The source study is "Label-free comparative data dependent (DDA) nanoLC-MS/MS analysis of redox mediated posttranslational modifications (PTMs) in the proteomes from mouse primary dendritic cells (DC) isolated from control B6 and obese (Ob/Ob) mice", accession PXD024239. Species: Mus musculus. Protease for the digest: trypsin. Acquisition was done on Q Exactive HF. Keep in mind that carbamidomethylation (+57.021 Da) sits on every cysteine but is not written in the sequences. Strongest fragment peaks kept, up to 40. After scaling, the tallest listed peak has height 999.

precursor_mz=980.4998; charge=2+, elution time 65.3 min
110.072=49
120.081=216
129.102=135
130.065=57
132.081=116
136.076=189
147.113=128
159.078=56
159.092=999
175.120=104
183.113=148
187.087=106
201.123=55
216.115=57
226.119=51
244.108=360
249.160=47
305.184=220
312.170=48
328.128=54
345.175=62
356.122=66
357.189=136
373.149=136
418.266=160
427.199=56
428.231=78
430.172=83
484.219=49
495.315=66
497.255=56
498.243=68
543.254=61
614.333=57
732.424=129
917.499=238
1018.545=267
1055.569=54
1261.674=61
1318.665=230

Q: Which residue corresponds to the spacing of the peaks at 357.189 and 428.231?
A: Subtraction gives 71.042, which matches the residue mass of alanine (A) (71.037).

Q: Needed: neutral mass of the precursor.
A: Multiplying (m/z − 1.00728) by 2 gives a neutral mass of 1958.985 Da.

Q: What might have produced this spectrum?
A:
#1 IGWADVGGWTGQGGSILGTK (99%)

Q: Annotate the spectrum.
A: W immonium = 159.092, GW internal = 244.108, y11 = 1018.545, y10 = 917.499, y14 = 1318.665, y3 = 305.184, y4 = 418.266, SI-H2O internal = 183.113, b3 = 357.189, WAD internal = 373.149, y1-H2O = 129.102, y8 = 732.424, y1 = 147.113, GWAD internal = 430.172, b4 = 428.231, y13 = 1261.674, b5 = 543.254, GW-CO internal = 216.115, TG internal = 159.078, SI internal = 201.123

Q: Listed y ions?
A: y1, y3, y4, y8, y10, y11, y13 and y14.

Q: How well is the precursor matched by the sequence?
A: By calculation the m/z is 980.4998, which means an error of 0.0 ppm.